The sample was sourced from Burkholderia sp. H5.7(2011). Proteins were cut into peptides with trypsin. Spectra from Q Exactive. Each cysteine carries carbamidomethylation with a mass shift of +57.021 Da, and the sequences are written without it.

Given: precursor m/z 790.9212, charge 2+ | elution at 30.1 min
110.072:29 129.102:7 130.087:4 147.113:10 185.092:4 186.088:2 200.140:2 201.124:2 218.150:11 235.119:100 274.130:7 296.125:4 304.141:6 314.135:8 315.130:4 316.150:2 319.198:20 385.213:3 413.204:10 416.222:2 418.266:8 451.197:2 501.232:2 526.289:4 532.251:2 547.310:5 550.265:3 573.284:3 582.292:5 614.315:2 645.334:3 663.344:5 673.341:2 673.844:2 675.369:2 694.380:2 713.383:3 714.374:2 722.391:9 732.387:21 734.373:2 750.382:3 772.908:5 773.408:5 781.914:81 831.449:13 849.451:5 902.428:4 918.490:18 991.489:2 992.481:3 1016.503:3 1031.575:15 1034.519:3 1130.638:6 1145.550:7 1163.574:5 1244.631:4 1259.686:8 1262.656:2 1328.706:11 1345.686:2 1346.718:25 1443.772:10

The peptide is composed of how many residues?
Number of residues: 15.

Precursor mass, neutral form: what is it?
1579.828 Da, calculated as (m/z − 1.00728) × 2.

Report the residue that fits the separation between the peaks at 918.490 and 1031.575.
Subtraction gives 113.085, which matches the residue mass of leucine or isoleucine (L/I) (113.084).

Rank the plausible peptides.
HPSEVLSVGQEVTAK (99%)

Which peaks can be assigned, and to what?
b2 235.119; prec-H2O^2+ 781.914; immonium H 110.072; y13 1346.718; y7 732.387; y3 319.198; y9 918.490; y10 1031.575; y8 831.449; y2 218.150; y13-H2O 1328.706; y14 1443.772; y1 147.113; internal-PSEV 413.204; y14^2+ 722.391; y4 418.266; internal-PSE 314.135; y12 1259.686; b11-H2O 1145.550; y1-H2O 129.102; b3-H2O 304.141; y11 1130.638; y5 547.310; b11 1163.574; b6 663.344; b11^2+ 582.292; b8 849.451; y1-NH3 130.087; internal-GQE 315.130; internal-PSE-H2O 296.125; internal-PSEVL 526.289; b12-H2O 1244.631; internal-PS 185.092; b11-H2O^2+ 573.284; b6-H2O 645.334; b5 550.265; b10 1034.519; b7 750.382; b10-H2O 1016.503; y14-H2O^2+ 713.383; b12 1262.656; b5-H2O 532.251; internal-GQ 186.088; b8-H2O^2+ 416.222; b4 451.197; y7-H2O 714.374; internal-SEV 316.150; b13-NH3^2+ 673.844; y6 675.369; b13-H2O 1345.686; y2-H2O 200.140; b13-H2O^2+ 673.341; y2-NH3 201.124

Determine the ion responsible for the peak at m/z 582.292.
The ion b11^2+ gives the peak at m/z 582.292; it corresponds to the first 11 residues (HPSEVLSVGQE), charge 2+.

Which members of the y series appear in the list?
y1, y2, y3, y4, y5, y6, y7, y8, y9, y10, y11, y12, y13 and y14.